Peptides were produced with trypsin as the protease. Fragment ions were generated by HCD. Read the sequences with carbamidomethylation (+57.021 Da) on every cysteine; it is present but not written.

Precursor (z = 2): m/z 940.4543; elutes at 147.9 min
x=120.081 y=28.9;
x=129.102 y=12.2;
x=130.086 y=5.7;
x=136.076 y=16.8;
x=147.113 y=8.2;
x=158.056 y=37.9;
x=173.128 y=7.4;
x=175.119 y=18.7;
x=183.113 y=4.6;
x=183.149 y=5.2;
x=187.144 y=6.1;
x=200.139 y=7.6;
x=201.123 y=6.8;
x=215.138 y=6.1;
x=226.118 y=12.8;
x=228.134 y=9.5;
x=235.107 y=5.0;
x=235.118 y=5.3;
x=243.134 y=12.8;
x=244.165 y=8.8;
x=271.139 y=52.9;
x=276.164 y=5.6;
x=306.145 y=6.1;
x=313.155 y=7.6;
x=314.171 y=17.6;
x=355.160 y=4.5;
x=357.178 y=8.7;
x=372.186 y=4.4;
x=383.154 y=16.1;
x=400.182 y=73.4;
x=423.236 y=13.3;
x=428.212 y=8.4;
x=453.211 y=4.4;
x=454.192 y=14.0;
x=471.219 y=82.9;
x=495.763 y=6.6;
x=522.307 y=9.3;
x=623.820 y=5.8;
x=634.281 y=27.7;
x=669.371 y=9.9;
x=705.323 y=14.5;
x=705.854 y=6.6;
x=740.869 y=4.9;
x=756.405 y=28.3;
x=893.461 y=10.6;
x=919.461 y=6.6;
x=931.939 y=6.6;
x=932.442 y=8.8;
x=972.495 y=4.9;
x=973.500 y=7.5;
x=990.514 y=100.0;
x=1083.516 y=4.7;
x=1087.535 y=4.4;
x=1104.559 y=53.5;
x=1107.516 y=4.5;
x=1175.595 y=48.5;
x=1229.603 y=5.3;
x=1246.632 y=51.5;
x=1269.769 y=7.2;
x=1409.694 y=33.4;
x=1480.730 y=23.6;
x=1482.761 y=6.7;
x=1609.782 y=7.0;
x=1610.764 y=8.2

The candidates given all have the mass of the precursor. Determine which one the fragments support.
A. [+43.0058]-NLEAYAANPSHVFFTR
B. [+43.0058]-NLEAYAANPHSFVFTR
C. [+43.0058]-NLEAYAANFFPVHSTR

Selected: B, [+43.0058]-NLEAYAANPHSFVFTR.

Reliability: near certain, 99%
Marked peaks:
120.081 → immonium F
136.076 → immonium Y
158.056 → b1
175.119 → y1
215.138 → int. LE-CO
235.107 → int. AY
235.118 → int. PH
243.134 → int. LE
271.139 → b2
276.164 → y2
306.145 → int. AYA
314.171 → int. LEA
372.186 → a3
383.154 → b3-NH3
400.182 → b3
423.236 → y3
453.211 → b4-H2O
454.192 → b4-NH3
471.219 → b4
495.763 → y8 2+
522.307 → y4
623.820 → y11 2+
634.281 → b5
669.371 → y5
705.323 → b6
740.869 → y13 2+
756.405 → y6
893.461 → y7
931.939 → precursor-NH3 2+
932.442 → precursor-NH3 2+ isotope
972.495 → y8-H2O
990.514 → y8
1087.535 → y9-NH3
1104.559 → y9
1175.595 → y10
1229.603 → y11-NH3
1246.632 → y11
1409.694 → y12
1480.730 → y13
1609.782 → y14